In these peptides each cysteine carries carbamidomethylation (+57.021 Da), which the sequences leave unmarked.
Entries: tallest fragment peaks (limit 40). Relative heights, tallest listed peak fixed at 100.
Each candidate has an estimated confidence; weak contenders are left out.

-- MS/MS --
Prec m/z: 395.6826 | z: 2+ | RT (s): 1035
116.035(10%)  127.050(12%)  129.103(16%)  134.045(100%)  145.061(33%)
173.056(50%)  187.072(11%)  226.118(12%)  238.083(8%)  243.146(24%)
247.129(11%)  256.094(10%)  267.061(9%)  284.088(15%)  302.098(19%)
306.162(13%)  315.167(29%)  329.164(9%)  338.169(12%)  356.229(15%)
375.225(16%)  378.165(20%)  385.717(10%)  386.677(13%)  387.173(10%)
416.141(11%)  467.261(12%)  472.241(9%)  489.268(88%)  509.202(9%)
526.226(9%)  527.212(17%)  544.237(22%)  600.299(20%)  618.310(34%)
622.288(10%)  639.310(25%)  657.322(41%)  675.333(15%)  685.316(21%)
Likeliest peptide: DGENKLD
Probability correct: 99%
Modified residues: none
Chemical formula: C31H51N9O15
Precursor mass error: +0.2 ppm
Intensity explained: 77%
Cleavages seen: 6 of 6
Taxon: Homo sapiens
Neutral mass: 789.351 Da
Identified fragments:
134.045 → y1
247.129 → y2
375.225 → y3
489.268 → y4
618.310 → y5
675.333 → y6
338.169 → y6++
173.056 → b2
302.098 → b3
416.141 → b4
544.237 → b5
657.322 → b6
329.164 → b6++
116.035 → y1-H2O
472.241 → y4-NH3
600.299 → y5-H2O
284.088 → b3-H2O
526.226 → b5-H2O
527.212 → b5-NH3
639.310 → b6-H2O
145.061 → a2
386.677 → precursor-H2O++
387.173 → precursor-NH3++
187.072 → int(GE)
243.146 → int(NK)
356.229 → int(NKL)

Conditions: This one is from Homo sapiens. Fragment ions were generated by HCD.